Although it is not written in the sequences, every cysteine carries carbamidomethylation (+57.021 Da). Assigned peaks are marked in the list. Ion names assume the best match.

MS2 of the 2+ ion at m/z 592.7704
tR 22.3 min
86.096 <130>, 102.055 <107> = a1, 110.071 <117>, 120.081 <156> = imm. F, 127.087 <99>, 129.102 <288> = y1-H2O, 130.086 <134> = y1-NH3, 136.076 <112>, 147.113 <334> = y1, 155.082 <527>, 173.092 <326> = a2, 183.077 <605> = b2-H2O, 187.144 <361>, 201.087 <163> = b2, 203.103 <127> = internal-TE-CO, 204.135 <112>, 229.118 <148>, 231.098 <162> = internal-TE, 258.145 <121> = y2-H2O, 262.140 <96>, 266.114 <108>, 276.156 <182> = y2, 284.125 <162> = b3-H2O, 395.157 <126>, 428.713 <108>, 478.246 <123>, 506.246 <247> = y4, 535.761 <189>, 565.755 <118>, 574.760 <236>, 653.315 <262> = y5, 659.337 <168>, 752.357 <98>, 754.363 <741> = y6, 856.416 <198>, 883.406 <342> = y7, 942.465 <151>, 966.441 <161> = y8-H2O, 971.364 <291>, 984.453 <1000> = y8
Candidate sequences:
- [+42.0106]-SATETFTEEK, 85%
- other, 15%
Modifications: acetylation on the N-terminus
Formula: C50H77N11O22
Calculated mass: 1183.5245 Da
Precursor error: +1.5 ppm
Residues whose order the peaks leave open: S1-A2, T7-E8

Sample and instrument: This sample is of Prevotella intermedia ATCC 25611 = DSM 20706 origin. Recorded for this sample: strain: ATCC 25611. Proteins were subjected to digestion with trypsin. Source instrument: Orbitrap Fusion Lumos.